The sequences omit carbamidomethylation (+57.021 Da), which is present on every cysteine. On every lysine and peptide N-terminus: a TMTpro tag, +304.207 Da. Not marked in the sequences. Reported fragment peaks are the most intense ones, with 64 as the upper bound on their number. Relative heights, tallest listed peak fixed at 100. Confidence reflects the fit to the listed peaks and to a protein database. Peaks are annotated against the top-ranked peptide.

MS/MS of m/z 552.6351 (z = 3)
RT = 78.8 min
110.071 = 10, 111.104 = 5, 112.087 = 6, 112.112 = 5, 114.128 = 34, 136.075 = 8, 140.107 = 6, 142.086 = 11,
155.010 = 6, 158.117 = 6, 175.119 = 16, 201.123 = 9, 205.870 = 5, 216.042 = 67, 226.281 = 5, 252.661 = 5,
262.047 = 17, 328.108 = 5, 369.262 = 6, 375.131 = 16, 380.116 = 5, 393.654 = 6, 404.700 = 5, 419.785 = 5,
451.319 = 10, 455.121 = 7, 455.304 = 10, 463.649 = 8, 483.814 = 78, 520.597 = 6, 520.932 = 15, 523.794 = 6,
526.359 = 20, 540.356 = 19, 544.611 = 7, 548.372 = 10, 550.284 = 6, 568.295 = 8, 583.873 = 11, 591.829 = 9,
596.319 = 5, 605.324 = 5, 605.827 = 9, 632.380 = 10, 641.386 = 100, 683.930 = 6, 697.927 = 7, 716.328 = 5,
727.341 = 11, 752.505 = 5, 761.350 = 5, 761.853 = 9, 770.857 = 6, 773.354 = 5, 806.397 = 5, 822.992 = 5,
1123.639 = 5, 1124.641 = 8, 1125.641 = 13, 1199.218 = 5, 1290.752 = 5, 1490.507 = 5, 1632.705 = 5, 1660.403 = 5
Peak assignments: 262.047 (y1 +Y[Phospho]); 375.131 (y2 +L); 369.262 (b1++ +K); 419.785 (b2++ +T); 455.304 (b3++ +A); 483.814 (b4++ +G); 540.356 (b5++ +L); 583.873 (b6++ +S); 641.386 (b7++ +D); 697.927 (b8++ +L); 632.380 (b7-H2O++); 136.075 (imm. Y); 216.042 (imm. Y(ph))
Suggested sequence: KTAGLSDLY[Phospho]
Certainty: almost certain
Formula: C59[13C]14H121N12[15N]4O24P | Calculated monoisotopic mass: 1654.8828 Da | Precursor mass error: +0.4 ppm | Bond coverage: 8 of 8 | Measured neutral mass: 1654.883 Da | Order not fixed by the main ion series: none

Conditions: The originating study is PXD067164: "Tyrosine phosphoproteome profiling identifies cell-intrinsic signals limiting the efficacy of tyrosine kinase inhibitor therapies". Biological source: Homo sapiens. Conditions of this sample: material: cultured cancer cells; medium: RPMI-1640 with 10% FBS; extract: phosphotyrosine peptide immunoprecipitation then Fe-NTA enrichment. The proteins were cleaved with trypsin. The instrument in this experiment was Orbitrap Exploris 480; ions were fragmented by HCD.